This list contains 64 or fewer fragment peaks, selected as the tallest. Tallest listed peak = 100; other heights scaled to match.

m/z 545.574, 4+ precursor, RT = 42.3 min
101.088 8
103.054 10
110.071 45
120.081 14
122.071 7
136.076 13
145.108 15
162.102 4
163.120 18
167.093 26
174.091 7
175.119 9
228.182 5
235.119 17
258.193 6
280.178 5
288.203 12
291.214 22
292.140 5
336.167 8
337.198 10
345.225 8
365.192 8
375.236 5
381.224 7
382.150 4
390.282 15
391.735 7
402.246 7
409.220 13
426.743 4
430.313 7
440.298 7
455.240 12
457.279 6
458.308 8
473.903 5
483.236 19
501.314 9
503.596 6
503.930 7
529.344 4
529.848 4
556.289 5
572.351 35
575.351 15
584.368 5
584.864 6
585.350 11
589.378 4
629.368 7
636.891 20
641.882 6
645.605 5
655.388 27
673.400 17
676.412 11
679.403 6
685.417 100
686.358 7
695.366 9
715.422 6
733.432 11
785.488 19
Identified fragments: 110.07 -> H immonium | 145.11 -> intact tag | 175.12 -> y1 | 235.12 -> int HP | 258.19 -> b1 | 336.17 -> int THP | 345.23 -> b2 | 375.24 -> y3 | 430.31 -> a3 | 440.30 -> b3-18 | 457.28 -> y11^3 | 458.31 -> b3 | 529.34 -> y8^2 | 529.85 -> y8^2 isotope | 572.35 -> b4 | 575.35 -> y5 | 584.37 -> y9-18^2 | 584.86 -> y9-17^2 | 585.35 -> int PSQK[iTRAQ4plex] | 636.89 -> y10^2 | 655.39 -> b5-18 | 673.40 -> b5 | 676.41 -> y11-18^2 | 685.42 -> y11^2 | 785.49 -> y7
Candidate sequences:
1. [iTRAQ4plex]-LSINTHPSQK[iTRAQ4plex]PLSITVR [99%]
Modifications: an iTRAQ 4-plex tag on the N-terminus and an iTRAQ 4-plex tag on K10
Formula: C91[13C]6H167N27[15N]2O27
Calculated monoisotopic mass: 2178.2728 Da
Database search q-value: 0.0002
Source protein: Complement C3 (C3, P01024)
Organism: Homo sapiens
Neutral mass: 2178.267 Da
Residues the ladder does not order: S8-Q9, P11-L12, S13-I14, T15-V16

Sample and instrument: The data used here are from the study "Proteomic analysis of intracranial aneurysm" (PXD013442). This sample is of Homo sapiens origin. Sample conditions: material: brain vessel tissue; groups in itraq mix: control and three intracranial aneurysm subgroups (pooled). Digestion enzyme: trypsin. MS/MS on LTQ Orbitrap, fragmentation by HCD.